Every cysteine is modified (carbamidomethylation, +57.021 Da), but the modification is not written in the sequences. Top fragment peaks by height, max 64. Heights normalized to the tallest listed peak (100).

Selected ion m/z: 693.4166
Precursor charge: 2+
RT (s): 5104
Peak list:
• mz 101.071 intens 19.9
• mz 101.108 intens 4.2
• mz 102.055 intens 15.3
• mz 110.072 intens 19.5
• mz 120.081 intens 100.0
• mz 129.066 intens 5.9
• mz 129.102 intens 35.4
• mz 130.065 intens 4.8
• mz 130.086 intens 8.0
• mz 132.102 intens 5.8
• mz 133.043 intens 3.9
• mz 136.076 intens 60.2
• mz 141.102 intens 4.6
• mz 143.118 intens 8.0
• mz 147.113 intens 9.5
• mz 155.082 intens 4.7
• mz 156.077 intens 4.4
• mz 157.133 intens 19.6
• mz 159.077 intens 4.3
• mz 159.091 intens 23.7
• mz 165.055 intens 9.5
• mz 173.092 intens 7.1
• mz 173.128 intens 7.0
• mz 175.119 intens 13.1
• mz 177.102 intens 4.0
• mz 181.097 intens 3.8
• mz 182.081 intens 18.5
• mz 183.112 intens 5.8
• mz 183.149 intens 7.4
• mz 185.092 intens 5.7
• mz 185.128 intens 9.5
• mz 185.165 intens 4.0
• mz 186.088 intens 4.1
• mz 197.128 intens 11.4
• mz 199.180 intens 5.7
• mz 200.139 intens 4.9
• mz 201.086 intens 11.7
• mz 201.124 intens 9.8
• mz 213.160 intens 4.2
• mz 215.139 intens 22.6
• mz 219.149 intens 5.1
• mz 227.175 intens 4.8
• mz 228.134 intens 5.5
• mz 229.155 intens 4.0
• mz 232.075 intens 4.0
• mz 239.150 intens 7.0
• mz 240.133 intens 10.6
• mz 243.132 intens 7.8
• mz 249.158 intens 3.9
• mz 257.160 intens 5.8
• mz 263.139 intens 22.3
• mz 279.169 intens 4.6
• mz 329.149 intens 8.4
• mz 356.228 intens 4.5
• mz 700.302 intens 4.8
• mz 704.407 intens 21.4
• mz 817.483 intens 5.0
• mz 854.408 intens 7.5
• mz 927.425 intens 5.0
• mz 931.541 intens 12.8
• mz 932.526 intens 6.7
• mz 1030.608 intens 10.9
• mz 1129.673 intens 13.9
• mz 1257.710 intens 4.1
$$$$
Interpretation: KQVVNIPSFVVR 99%
Elemental formula: C64H108N18O16 | Precursor error: -0.3 ppm | Explained intensity: 32% | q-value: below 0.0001 | Protein match: Small ribosomal subunit protein uS4 (rps9, Q6P5M3) | Species: Danio rerio | Precursor neutral mass: 1384.819 Da | Residues the ladder does not order: P7-V11
Labelled peaks:
immonium F 120.08
y6 704.41
immonium Q 101.07
y10 1129.67
y1 175.12
y8 931.54
y9 1030.61
b2-NH3 240.13
b2-H2O 239.15
b2 257.16
y7 817.48
b3 356.23
a1 101.11
y11 1257.71

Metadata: Sample from Danio rerio. Proteomics of 6 day old zebrafish larvae comparing a stable C9orf72 knockdown line (C9-miR, synthetic miRNA) with wild-type siblings. The study asks how reduced C9orf72 function alters the larval proteome in an ALS/FTD model. Sample details: material: whole larvae; time: 6 days post fertilization. The peptides come from proteins digested with trypsin. Spectra were acquired on Q Exactive.